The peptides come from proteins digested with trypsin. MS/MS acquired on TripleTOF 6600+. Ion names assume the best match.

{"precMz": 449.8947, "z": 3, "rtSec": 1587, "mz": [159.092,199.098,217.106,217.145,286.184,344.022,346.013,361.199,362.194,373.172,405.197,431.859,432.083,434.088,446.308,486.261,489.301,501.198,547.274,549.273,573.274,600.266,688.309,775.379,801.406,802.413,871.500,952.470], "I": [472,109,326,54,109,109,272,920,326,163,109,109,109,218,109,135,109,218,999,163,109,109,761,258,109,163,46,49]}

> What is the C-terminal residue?
Residue: arginine (R).

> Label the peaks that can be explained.
y2	361.199
y3	547.274
y5	775.379
b3	373.172
b4	486.261
b6	688.309
b7	801.406
imm W	159.092

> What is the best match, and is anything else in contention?
* KEDLSDLWWR	0.99

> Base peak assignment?
The ion observed at m/z 547.274 is y3. It represents the last 3 residues (WWR), charge 1+.